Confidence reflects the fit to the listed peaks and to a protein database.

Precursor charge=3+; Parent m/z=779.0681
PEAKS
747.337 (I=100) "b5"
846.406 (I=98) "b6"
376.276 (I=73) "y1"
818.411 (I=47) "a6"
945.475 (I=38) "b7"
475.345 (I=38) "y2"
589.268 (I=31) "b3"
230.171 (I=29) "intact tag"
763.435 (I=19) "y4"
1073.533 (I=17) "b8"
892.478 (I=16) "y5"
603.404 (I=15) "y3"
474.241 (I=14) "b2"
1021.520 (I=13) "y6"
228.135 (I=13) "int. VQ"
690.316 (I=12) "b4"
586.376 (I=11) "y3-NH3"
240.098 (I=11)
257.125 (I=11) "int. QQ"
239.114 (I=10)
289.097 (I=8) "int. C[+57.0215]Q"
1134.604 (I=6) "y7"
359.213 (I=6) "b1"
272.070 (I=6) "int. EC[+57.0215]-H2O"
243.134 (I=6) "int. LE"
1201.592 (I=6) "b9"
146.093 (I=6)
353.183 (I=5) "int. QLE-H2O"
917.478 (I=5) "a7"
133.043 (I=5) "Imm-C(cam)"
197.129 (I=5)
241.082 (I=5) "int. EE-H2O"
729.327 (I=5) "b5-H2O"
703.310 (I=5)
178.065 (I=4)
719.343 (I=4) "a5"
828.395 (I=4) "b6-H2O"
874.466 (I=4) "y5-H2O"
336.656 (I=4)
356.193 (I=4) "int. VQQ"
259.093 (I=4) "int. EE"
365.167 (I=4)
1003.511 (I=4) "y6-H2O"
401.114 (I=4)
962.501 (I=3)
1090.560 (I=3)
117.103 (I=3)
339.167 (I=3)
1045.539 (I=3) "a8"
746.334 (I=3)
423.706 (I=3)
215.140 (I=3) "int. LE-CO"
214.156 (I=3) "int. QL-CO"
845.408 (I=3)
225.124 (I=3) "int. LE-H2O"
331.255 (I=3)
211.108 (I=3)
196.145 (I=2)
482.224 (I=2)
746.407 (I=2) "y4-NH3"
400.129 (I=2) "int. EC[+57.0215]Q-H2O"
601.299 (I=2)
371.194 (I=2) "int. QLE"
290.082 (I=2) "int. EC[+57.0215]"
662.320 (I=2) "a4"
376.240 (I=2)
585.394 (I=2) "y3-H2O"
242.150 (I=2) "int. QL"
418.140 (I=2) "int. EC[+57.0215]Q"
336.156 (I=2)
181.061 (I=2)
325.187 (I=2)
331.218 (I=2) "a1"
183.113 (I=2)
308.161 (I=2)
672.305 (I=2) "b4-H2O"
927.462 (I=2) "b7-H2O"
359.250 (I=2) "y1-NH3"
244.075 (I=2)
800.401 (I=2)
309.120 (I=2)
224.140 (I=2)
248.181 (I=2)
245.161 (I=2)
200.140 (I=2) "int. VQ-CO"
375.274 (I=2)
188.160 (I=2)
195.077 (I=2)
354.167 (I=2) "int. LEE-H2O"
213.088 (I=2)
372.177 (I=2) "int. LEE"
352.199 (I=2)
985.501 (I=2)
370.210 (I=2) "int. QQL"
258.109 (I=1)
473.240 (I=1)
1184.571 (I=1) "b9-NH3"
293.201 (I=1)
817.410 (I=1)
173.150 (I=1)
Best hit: [+229.1629]-EN[+0.9840]DTGVVQQLEEC[+57.0215]QVK[+229.1629]
Certainty: 99%
Elemental formula: C92[13C]8H165N23[15N]2O36S | Calculated mass: 2334.1779 Da | Precursor mass error: +2.0 ppm | Backbone bonds with an ion: 15 of 15 | Protein match: Ectonucleoside triphosphate diphosphohydrolase 1 (Entpd1, P55772) | Protein's organism: Mus musculus | Residues the ladder does not order: none

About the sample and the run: The sample was taken from Mus musculus. The sample: strain: C57BL/6J; material: pancreatic islets.